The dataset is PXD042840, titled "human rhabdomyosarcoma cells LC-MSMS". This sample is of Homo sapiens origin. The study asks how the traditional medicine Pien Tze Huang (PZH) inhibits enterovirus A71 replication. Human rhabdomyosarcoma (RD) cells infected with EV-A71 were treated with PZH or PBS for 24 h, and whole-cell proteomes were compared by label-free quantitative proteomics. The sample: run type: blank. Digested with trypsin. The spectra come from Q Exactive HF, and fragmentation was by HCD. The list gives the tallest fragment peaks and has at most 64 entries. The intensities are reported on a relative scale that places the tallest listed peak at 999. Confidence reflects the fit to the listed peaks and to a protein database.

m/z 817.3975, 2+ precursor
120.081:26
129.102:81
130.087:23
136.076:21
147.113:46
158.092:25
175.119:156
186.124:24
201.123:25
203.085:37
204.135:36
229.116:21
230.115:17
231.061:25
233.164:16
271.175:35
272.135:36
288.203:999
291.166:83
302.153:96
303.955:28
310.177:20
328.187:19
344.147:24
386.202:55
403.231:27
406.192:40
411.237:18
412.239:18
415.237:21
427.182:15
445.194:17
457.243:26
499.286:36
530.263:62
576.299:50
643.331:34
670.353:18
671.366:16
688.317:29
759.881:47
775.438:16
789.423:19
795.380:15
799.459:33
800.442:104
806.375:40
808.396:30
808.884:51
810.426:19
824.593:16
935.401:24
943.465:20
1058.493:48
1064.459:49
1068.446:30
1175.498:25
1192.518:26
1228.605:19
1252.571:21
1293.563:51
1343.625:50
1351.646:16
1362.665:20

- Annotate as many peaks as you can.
  291.166: y3; 129.102: y1-H2O; 530.263: y10-H2O²⁺; 808.884: precursor-NH3²⁺; 576.299: y6; 1343.625: b12; 1058.493: b9; 759.881: y14²⁺; 147.113: y1; 406.192: y4; 204.135: y2; 272.135: b2; 808.396: precursor-H2O²⁺; 186.124: y2-H2O; 130.087: y1-NH3; 1362.665: y13; 943.465: b8; 1228.605: b11; 670.353: b6

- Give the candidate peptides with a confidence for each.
  1) N(+0.98)RPTSISWDGLDSGK | confident

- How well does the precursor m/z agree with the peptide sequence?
  The m/z calculates to 817.3945, so the error is +3.7 ppm.